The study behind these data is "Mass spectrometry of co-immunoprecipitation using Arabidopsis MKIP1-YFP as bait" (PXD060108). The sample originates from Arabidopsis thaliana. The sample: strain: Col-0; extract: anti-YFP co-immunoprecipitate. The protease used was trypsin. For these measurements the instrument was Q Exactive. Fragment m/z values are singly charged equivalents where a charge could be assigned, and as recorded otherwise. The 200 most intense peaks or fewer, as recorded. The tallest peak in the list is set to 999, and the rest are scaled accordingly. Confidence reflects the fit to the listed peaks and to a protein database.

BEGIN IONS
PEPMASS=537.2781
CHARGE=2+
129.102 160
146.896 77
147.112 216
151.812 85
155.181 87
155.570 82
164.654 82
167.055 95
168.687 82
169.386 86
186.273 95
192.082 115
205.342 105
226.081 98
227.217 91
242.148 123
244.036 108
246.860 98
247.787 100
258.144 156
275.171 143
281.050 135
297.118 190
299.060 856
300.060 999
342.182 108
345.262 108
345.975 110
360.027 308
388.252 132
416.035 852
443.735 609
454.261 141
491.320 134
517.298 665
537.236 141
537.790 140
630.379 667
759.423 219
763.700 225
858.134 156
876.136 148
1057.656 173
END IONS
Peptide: ENAELELQK, probability 99%
Modified residues: none | Molecular formula: C45H76N12O18 | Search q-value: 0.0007 | Protein match: Trans-Golgi network-localized SYP41-interacting protein 1 (TNO1, F4I9A2) | Organism: Arabidopsis thaliana | Precursor neutral mass: 1072.542 Da
Identified fragments:
mz,ion
147.112,y1
275.171,y2
388.252,y3
517.298,y4
630.379,y5
759.423,y6
129.102,y1-H2O
258.144,y2-NH3
226.081,b2-H2O
297.118,b3-H2O